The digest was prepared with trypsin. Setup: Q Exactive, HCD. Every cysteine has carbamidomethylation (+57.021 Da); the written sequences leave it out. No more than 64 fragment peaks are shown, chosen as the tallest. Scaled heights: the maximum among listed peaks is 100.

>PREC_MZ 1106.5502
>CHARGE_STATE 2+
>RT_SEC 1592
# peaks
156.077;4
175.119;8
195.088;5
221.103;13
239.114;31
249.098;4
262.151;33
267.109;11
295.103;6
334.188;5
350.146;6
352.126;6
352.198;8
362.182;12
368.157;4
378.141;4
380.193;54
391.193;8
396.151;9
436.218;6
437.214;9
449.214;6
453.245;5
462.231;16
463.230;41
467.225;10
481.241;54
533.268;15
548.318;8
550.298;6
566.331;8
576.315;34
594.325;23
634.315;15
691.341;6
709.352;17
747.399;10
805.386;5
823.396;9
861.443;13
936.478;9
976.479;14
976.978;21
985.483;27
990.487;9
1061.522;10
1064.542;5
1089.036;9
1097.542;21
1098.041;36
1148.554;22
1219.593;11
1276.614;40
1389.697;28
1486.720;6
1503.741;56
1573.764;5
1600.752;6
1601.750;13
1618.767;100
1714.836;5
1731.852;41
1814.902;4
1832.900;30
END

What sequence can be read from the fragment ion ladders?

The precursor has m/z 1106.5502 and charge 2+, which gives a neutral mass of 2211.086 Da.

With water plus a proton (19.018) as the starting point, the y ladder from the C-terminus reads:
y1 175.119: +156.101 = R
y2 262.151: +87.032 = S
y3 391.193: +129.042 = E
y4 462.231: +71.038 = A
y5 533.268: +71.037 = A
y6 634.315: +101.047 = T
y7 747.399: +113.084 = L/I
y8 861.443: +114.044 = N
y9 990.487: +129.044 = E
y10 1061.522: +71.035 = A
y11 1148.554: +87.032 = S
y12 1219.593: +71.039 = A
y13 1276.614: +57.021 = G
y14 1389.697: +113.083 = L/I
y15 1503.741: +114.044 = N
y16 1618.767: +115.026 = maybe D
y17 1731.852: +113.085 = L/I
y18 1832.900: +101.048 = T
Mass difference, last y ion to MH+: 379.19 = an unread stretch

The b series is read from the N-terminus and starts from a proton (1.007):
b 380.193: +379.186 = an unread stretch
b 481.241: +101.048 = T
b 594.325: +113.084 = L/I
b 709.352: +115.027 = maybe D
b 823.396: +114.044 = N
b 936.478: +113.082 = L/I
b 1064.542: +128.064 = possibly Q, or A + G (order not shown)

That gives [379.186]TL[115.027]NLGASAENLTAAESR; these steps do not settle the rest. Any L could be I.

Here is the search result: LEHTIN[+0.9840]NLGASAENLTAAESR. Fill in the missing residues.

Gap 379.186 -> LEH (379.186)
Gap 115.027 -> N[+0.9840] (115.027)
Its calculated mass is 2211.077 Da, and the precursor gives 2211.086.

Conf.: 99%
Peak annotations:
1618.767 → y16
1503.741 → y15
481.241 → b4
380.193 → b3
1731.852 → y17
463.230 → b4-H2O
1276.614 → y13
1098.041 → precursor-NH3^2
576.315 → b5-H2O
262.151 → y2
239.114 → internal-HT
1832.900 → y18
1389.697 → y14
985.483 → y19^2
594.325 → b5
1148.554 → y11
1097.542 → precursor-H2O^2
976.978 → y19-NH3^2
709.352 → b6
462.231 → y4
634.315 → y6
533.268 → y5
976.479 → b9-NH3
861.443 → y8
1601.750 → y16-NH3
221.103 → internal-HT-H2O
362.182 → b3-H2O
1219.593 → y12
267.109 → internal-EH
747.399 → y7
467.225 → internal-HTIN[+0.9840]
1061.522 → y10
823.396 → b7
990.487 → y9
936.478 → b8
391.193 → y3
566.331 → a5
175.119 → y1
352.198 → a3
1600.752 → y16-H2O
691.341 → b6-H2O
350.146 → internal-EHT-H2O
1486.720 → y15-NH3
1714.836 → y17-NH3
453.245 → a4
1064.542 → b10
805.386 → b7-H2O
249.098 → internal-EH-H2O
368.157 → internal-EHT
1814.902 → y18-H2O